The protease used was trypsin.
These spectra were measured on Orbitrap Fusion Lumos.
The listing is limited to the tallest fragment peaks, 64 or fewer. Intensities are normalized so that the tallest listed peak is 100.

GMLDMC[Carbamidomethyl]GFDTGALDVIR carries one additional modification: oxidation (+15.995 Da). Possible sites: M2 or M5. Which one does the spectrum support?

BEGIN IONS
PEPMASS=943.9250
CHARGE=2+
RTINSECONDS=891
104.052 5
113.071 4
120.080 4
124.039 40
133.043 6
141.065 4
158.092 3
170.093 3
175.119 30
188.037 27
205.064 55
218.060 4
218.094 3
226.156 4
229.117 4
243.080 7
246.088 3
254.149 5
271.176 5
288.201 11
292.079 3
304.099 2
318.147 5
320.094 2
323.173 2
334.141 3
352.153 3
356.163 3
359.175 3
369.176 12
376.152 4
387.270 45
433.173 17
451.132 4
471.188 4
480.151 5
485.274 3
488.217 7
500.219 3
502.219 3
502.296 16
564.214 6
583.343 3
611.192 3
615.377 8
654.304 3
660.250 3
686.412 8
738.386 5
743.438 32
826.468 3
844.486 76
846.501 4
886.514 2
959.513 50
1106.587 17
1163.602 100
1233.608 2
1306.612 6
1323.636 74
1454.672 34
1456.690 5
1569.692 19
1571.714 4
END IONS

M2, not M5, is consistent with b2 at 205.064, y13 at 1454.672 and y14 at 1569.692. M2 carries the modification: GM[Oxidation]LDMC[Carbamidomethyl]GFDTGALDVIR.

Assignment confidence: confident
Annotated peaks:
  175.119 y1
  288.201 y2
  387.270 y3
  502.296 y4
  615.377 y5
  686.412 y6
  743.438 y7
  844.486 y8
  959.513 y9
  1106.587 y10
  1163.602 y11
  1323.636 y12
  1454.672 y13
  1569.692 y14
  205.064 b2
  318.147 b3
  433.173 b4
  564.214 b5
  158.092 y1-NH3
  271.176 y2-NH3
  485.274 y4-NH3
  826.468 y8-H2O
  1306.612 y12-NH3
  141.065 b2-CH4SO
  254.149 b3-CH4SO
  369.176 b4-CH4SO
  500.219 b5-CH4SO
  660.250 b6-CH4SO
  218.060 internal C[Carbamidomethyl]G
  229.117 internal LD
  292.079 internal MC[Carbamidomethyl]
  376.152 internal M[Oxidation]LD
  480.151 internal C[Carbamidomethyl]GFD
  104.052 immonium M
  120.080 immonium F
  133.043 immonium C(cam)